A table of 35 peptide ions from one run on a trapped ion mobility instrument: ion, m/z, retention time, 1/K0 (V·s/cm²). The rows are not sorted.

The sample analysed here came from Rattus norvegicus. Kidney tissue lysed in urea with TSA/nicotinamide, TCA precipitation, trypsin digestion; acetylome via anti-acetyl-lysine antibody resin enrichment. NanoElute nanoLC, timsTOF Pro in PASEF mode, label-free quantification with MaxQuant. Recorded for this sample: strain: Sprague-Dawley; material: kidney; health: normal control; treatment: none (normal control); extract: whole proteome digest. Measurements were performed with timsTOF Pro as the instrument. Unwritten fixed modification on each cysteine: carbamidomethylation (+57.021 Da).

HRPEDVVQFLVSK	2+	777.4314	52.0	1.070
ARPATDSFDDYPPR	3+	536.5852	25.2	0.844
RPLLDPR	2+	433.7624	15.6	0.837
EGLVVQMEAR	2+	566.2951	37.6	0.922
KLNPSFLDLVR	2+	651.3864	62.1	1.022
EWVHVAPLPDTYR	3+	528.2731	52.7	0.818
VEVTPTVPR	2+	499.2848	26.2	0.842
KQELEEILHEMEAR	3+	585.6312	60.1	0.875
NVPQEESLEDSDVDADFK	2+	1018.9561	45.2	1.172
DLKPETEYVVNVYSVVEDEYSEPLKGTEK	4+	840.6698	78.5	1.056
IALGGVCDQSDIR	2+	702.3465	37.0	1.023
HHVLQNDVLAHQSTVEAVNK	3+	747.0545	22.3	0.987
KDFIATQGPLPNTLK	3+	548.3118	45.7	0.799
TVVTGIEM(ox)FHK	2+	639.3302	31.6	0.988
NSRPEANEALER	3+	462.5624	9.1	0.763
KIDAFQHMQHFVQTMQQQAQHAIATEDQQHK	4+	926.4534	71.1	1.125
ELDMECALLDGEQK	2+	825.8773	58.6	1.087
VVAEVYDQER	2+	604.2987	19.4	0.922
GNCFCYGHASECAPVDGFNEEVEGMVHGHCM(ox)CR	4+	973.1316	54.4	1.125
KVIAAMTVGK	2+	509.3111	17.5	0.878
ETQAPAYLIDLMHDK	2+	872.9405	68.4	1.162
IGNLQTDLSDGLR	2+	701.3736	49.7	1.017
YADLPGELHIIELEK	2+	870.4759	69.0	1.149
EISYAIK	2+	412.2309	24.3	0.763
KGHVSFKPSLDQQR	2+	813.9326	11.7	1.086
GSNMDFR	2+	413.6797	14.4	0.772
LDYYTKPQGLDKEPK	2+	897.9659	22.8	1.154
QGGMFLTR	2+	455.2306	31.2	0.805
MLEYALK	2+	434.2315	35.5	0.801
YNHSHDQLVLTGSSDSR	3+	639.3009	15.1	0.887
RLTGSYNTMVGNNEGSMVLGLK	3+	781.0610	55.8	0.917
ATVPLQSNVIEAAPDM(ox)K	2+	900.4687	51.1	1.125
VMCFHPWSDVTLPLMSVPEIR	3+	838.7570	80.8	1.111
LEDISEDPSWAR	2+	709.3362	41.4	1.009
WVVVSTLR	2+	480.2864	49.8	0.842